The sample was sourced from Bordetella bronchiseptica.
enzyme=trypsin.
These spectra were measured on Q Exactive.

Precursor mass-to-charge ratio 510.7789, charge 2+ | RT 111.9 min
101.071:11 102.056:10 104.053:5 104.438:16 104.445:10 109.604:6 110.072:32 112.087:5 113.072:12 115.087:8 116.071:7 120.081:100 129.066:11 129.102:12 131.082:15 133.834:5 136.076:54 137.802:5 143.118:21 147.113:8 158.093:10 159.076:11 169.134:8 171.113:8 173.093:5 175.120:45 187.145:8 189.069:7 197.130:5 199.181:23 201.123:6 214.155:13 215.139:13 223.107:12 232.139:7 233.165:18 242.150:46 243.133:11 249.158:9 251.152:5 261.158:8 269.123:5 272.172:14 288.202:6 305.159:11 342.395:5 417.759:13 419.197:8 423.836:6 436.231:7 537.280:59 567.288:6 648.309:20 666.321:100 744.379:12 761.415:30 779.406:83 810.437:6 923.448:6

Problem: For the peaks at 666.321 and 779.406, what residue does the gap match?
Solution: The step is 113.085; leucine or isoleucine (L/I) has residue mass 113.084 and matches it.

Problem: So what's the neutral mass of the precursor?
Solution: 1019.543 Da, i.e. (m/z − 1.00728) × 2.

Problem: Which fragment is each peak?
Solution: 175.120 = y1 | 436.231 = y3 | 537.280 = y4 | 666.321 = y5 | 779.406 = y6 | 129.066 = b2 | 242.150 = b3 | 158.093 = y1-17 | 305.159 = y2-17 | 648.309 = y5-18 | 101.071 = a2 | 214.155 = a3 | 143.118 = internal GI-28 | 171.113 = internal GI | 215.139 = internal IE-28 | 243.133 = internal IE | 102.056 = Imm-E | 112.087 = Imm-R-17 | 120.081 = Imm-F

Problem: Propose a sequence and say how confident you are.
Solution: AGIIETNFR (0.99)